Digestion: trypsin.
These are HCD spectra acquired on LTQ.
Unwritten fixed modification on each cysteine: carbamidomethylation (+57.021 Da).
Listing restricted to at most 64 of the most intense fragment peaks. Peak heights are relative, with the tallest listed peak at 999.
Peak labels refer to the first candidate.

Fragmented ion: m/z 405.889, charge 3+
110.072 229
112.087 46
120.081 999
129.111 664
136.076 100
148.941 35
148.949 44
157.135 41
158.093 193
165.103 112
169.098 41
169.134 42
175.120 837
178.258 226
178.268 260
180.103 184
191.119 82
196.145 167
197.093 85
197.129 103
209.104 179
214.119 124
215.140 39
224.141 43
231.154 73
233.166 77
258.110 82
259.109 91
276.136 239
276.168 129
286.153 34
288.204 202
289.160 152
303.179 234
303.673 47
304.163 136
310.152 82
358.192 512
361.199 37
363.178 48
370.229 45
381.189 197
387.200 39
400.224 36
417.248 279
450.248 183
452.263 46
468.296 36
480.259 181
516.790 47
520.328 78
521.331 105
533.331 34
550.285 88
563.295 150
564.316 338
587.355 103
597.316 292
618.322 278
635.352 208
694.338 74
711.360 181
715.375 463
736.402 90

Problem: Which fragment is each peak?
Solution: imm(H) (110.07), imm(R-NH3) (112.09), imm(F) (120.08), y1-NH3 (158.09), y1 (175.12), b2 (209.10), y2-H2O (286.15), y2 (304.16), b3 (310.15), b4-H2O (363.18), b4 (381.19), y3-NH3 (400.22), y3 (417.25), a5 (452.26), b5 (480.26), b6-H2O (563.30), y4 (564.32), y5-NH3 (618.32), y5 (635.35), y6 (736.40)

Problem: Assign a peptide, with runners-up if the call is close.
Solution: HATAVTAFLER - 0.99

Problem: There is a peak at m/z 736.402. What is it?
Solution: m/z 736.402 corresponds to y6, i.e. the last 6 residues (TAFLER), charge 1+.